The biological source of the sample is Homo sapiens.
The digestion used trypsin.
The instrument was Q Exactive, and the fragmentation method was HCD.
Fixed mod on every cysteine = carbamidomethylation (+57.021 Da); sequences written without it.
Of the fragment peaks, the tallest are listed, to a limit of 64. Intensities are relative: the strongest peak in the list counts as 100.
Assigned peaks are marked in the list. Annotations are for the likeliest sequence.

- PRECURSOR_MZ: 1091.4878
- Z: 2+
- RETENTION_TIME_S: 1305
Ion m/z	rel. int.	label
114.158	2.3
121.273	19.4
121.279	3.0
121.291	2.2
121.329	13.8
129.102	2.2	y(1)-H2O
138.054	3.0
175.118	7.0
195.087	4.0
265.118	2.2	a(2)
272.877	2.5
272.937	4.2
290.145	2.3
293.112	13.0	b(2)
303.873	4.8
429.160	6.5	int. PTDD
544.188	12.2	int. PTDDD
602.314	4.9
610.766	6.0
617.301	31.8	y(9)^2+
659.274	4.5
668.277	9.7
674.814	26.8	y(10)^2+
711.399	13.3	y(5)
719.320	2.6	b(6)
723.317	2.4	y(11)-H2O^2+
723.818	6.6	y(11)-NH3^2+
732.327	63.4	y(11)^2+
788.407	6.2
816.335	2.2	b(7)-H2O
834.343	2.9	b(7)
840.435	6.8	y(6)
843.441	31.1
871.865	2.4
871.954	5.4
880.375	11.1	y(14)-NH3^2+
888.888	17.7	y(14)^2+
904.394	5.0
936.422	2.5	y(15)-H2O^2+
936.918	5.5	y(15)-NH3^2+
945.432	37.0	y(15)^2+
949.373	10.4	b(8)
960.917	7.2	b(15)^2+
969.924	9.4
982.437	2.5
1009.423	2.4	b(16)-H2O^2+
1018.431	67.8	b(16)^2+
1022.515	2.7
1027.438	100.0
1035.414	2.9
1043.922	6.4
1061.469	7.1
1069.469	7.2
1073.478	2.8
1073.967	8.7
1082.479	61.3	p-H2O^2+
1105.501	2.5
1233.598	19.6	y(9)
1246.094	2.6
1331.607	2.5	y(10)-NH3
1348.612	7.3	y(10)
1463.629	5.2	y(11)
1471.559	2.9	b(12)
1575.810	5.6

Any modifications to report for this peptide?
No, none to report.

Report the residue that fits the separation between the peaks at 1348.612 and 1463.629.
The step is 115.017; aspartate (D) has residue mass 115.027 and matches it.

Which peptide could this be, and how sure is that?
YELPTDDDTYEEHRRDK
Confidence: almost certain, 99%

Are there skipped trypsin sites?
The sequence shows 2: after R14 and R15.

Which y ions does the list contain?
y5, y6, y9, y10, y11, y14 and y15.

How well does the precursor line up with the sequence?
The calculated m/z comes out at 1091.4878, for an error of 0.0 ppm.

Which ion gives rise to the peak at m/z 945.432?
m/z: 945.432 | Ion: y(15)^2+ | Description: the last 15 residues (LPTDDDTYEEHRRDK), charge 2+